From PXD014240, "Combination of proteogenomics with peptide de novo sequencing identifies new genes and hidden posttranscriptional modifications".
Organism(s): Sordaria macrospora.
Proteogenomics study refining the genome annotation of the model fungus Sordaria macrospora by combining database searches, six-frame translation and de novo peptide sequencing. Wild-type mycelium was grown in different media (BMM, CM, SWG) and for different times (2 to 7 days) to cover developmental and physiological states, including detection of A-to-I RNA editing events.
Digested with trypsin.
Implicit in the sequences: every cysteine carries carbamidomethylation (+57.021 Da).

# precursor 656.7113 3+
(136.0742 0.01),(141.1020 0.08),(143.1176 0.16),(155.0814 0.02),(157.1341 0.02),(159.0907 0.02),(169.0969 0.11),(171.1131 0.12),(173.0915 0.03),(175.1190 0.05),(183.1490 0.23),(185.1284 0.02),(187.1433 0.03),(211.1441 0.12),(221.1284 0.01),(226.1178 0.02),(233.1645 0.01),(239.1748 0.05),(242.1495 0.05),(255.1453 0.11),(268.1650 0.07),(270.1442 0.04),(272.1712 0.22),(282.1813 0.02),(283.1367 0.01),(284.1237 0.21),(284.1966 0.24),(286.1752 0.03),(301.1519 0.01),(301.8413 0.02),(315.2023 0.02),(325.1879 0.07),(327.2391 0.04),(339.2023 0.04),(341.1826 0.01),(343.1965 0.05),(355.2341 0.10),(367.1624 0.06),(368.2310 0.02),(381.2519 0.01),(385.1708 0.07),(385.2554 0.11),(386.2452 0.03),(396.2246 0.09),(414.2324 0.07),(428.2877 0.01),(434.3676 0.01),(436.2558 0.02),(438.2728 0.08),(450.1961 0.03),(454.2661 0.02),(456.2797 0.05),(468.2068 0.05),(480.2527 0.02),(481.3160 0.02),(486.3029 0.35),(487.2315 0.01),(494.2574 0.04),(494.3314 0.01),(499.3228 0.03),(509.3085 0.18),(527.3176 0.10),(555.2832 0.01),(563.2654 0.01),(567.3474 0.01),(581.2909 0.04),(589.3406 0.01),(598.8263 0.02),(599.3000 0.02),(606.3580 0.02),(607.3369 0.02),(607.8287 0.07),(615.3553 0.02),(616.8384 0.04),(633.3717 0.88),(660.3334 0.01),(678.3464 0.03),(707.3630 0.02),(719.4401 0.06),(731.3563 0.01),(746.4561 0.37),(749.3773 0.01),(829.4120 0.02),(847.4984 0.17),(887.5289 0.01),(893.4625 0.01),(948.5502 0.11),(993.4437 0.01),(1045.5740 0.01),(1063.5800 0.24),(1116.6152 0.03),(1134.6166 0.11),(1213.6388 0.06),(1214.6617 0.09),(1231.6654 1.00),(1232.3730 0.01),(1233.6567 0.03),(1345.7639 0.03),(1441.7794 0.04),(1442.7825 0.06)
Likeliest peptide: GIIATAPIPADTTLFTIPR
Confidence in the match: 0.99
Precursor error: +1.5 ppm
Explained intensity: 80%
Backbone bonds with an ion: 16 of 18
Protein: SET domain-containing protein (SMACR_05080, A0A8S8ZRL8)
Protein positions: 50-68
Neutral mass: 1967.112 Da
Order not fixed by the main ion series: G1-I2, P7-I8
Matched peaks: 1231.6654 y_11 | 633.3717 y_5 | 746.4561 y_6 | 486.3029 y_4 | 1063.5800 y_9 | 284.1966 b_3 | 183.1490 PI-CO internal | 272.1712 y_2 | 284.1237 PAD internal | 509.3085 b_6-H2O | 847.4984 y_7 | 143.1176 a_2 | 171.1131 b_2 | 211.1441 PI internal | 169.0969 AP internal | 255.1453 y_2-NH3 | 385.2554 y_3 | 948.5502 y_8 | 1134.6166 y_10 | 527.3176 b_6 | 355.2341 b_4 | 438.2728 b_5-H2O | 141.1020 AP-CO internal | 607.8287 y_11-NH3^2 | 385.1708 PADT internal | 268.1650 IAT-H2O internal | 719.4401 b_8-H2O | 456.2797 b_5 | 175.1190 y_1 | 270.1442 TAP internal | 327.2391 a_4 | 494.2574 PIPAD internal | 286.1752 IAT internal | 173.0915 AT internal | 499.3228 a_6 | 606.3580 b_7-H2O | 607.3369 y_11-H2O^2 | 599.3000 PADTTL internal | 185.1284 IA internal | 155.0814 AT-H2O internal | 368.2310 y_3-NH3 | 157.1341 IA-CO internal | 615.3553 y_5-H2O | 282.1813 API internal | 1045.5740 y_9-H2O | 341.1826 ATAP internal | 887.5289 b_10-H2O | 428.2877 a_5